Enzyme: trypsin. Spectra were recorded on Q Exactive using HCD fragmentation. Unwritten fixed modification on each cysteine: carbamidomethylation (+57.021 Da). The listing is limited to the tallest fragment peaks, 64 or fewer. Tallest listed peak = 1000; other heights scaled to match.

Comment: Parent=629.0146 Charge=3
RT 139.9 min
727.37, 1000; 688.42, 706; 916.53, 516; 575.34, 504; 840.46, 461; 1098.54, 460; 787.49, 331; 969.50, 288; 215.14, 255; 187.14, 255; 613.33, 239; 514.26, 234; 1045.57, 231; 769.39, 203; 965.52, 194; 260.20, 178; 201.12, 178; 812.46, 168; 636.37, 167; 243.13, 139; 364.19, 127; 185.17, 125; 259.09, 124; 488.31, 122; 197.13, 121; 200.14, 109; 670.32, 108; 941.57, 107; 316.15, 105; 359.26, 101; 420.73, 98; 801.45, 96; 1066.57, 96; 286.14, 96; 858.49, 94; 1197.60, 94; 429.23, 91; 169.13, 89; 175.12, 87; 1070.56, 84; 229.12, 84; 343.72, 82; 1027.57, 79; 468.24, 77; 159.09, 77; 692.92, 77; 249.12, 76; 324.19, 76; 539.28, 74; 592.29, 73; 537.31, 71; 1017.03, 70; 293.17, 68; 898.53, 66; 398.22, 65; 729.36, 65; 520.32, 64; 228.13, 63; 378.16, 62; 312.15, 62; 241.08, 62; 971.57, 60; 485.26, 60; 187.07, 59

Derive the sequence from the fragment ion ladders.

Given a precursor m/z of 629.0146 and a charge of 3+, the neutral mass equals 1884.022 Da.

y series from the C-terminal end, starting value H2O + H+ (19.018):
y2 260.20: +241.18 = tentatively K + L/I, order unknown
y3 359.26: +99.06 = V
y4 488.31: +129.05 = E
y5 575.34: +87.03 = S
y6 688.42: +113.08 = L/I
y7 787.49: +99.07 = V
y8 916.53: +129.04 = E
y9 1045.57: +129.04 = E
Delta mass, final y ion to intact peptide (MH+): 839.46 = an unassigned stretch

The b series is read from the N-terminus and starts from a proton (1.007):
b? 514.26: +513.25 = an unassigned stretch
b? 613.33: +99.07 = V
b? 727.37: +114.04 = N
b? 840.46: +113.09 = L/I
b? 969.50: +129.04 = E
b? 1098.54: +129.04 = E
b? 1197.60: +99.06 = V

The steps fix [513.25]VNLEEVLSEV[241.18], where a mass stands for residues that they leave open. Mass does not tell L from I, so L stands for either.

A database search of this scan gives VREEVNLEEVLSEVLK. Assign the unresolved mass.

The gap of 513.25 is VREE, calculated 513.255.
The gap of 241.18 is LK, calculated 241.179.
Calculated mass 1884.020 Da; observed 1884.022 Da.

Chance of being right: 0.99
Explained peaks:
mz,ion
260.20,y2 +LK
359.26,y3 +V
488.31,y4 +E
575.34,y5 +S
688.42,y6 +L
787.49,y7 +V
916.53,y8 +E
1045.57,y9 +E
514.26,b4
613.33,b5 +V
727.37,b6 +N
364.19,b6++
840.46,b7 +L
420.73,b7++
969.50,b8 +E
485.26,b8++
1098.54,b9 +E
1197.60,b10 +V
1027.57,y9-H2O
249.12,b4-NH3++
812.46,a7
200.14,int(NL-CO)
201.12,int(LS)
215.14,int(LE-CO)
228.13,int(NL)
229.12,int(EV)
241.08,int(EE-H2O)
243.13,int(LE)
259.09,int(EE)
316.15,int(SEV)
429.23,int(EVLS)